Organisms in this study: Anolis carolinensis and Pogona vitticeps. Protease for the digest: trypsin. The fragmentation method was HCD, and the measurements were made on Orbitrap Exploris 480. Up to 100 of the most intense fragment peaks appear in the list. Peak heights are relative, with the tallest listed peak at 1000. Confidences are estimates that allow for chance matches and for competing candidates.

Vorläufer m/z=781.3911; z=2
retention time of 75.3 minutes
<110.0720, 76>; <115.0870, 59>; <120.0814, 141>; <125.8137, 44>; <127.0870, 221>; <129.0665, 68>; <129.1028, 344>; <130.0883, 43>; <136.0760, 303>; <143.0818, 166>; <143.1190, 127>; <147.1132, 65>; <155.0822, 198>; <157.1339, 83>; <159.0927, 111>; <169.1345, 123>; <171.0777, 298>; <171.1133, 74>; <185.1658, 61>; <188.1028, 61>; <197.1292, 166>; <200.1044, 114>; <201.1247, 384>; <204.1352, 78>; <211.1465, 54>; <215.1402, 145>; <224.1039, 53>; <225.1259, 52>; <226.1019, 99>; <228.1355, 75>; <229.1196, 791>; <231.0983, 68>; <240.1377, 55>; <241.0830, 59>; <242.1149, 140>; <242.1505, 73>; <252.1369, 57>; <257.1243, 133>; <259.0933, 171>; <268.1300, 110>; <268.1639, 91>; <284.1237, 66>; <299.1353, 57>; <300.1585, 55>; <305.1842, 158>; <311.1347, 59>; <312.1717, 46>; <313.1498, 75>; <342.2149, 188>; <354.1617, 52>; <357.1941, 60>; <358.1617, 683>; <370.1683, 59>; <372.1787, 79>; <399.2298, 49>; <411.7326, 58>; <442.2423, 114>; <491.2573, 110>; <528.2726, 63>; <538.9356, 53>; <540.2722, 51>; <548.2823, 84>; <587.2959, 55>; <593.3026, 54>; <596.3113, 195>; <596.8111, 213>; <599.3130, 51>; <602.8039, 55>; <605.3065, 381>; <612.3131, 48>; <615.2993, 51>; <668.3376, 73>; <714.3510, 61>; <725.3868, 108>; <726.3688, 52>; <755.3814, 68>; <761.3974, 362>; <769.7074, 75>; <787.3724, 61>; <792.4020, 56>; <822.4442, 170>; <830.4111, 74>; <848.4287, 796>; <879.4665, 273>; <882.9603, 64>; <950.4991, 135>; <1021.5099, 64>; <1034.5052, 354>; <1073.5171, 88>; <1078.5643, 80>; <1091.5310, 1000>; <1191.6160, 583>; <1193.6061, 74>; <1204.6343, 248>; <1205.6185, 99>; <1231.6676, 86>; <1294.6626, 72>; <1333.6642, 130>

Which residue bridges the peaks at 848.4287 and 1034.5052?
The gap equals 186.0765 and corresponds to tryptophan (W), which has a residue mass of 186.0793.

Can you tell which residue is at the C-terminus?
The residue is lysine (K).

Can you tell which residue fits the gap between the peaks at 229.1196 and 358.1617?
The gap is 129.0421, which matches glutamate (E), residue mass 129.0426.

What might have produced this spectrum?
VEEIGWSGVGGWTGK 0.99

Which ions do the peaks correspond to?
129.10 is y1-H2O, 130.09 is y1-NH3, 143.12 is internal-IG-CO, 147.11 is y1, 159.09 is W immonium, 171.11 is internal-IG, 201.12 is a2, 204.14 is y2, 229.12 is b2, 231.10 is internal-EE-CO, 241.08 is internal-EE-H2O, 259.09 is internal-EE, 300.16 is internal-EIG, 305.18 is y3, 357.19 is internal-IGW, 358.16 is b3, 372.18 is internal-EEI, 491.26 is y4, 528.27 is b5, 548.28 is y5, 587.30 is y6-H2O, 602.80 is y12^2+, 605.31 is y6, 714.35 is b6, 761.40 is y8, 830.41 is y9-H2O, 848.43 is y9, 1034.51 is y10, 1073.52 is y11-H2O, 1091.53 is y11, 1204.63 is y12, 1333.66 is y13

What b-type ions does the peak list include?
b2, b3, b5 and b6.

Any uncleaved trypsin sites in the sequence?
No.

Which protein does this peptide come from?
ATP-dependent 6-phosphofructokinase (LOC110071755, A0ABM5FPD7, Pogona vitticeps), residues 496 to 510.

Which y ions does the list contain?
y1, y2, y3, y4, y5, y6, y8, y9, y10, y11, y12 and y13.